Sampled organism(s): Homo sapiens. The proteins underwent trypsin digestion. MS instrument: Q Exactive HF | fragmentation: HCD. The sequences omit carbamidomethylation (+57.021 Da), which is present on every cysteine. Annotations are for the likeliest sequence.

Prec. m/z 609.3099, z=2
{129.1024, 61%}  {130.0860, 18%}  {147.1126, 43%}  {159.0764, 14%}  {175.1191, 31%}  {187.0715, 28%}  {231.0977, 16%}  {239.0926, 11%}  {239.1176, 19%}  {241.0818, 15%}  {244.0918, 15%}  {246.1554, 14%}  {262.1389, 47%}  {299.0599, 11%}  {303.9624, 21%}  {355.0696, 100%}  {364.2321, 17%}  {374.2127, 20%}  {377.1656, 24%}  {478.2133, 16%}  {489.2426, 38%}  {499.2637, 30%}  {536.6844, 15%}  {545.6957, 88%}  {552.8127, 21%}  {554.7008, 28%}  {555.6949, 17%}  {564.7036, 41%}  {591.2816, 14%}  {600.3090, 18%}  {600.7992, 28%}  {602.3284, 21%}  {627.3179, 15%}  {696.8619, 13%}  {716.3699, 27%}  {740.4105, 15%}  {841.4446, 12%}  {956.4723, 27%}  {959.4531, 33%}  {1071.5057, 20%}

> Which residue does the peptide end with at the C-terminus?
K (lysine).

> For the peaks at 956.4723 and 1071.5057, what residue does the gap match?
Observed difference: 115.0334. Matching residue: aspartate (D). Residue mass: 115.0269.

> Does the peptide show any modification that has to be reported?
Yes. Mods: deamidation on N8.

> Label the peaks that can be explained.
147.1126: y1, 262.1389: y2, 377.1656: y3, 478.2133: y4, 499.2637: b4, 627.3179: b5, 740.4105: b6, 841.4446: b7, 956.4723: b8, 1071.5057: b9, 129.1024: y1-H2O, 130.0860: y1-NH3, 600.3090: precursor-H2O++, 600.7992: precursor-NH3++

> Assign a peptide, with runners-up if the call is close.
#1 RQVDQLTN[+0.9840]DK: 99%

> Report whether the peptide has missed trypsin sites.
The chain stayed uncut after R1, which makes 1.

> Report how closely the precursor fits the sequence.
The computed m/z is 609.3097; the error is therefore +0.4 ppm.

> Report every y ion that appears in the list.
y1, y2, y3 and y4.

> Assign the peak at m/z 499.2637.
The peak at m/z 499.2637 is the ion b4, which here means the first 4 residues (RQVD), charge 1+.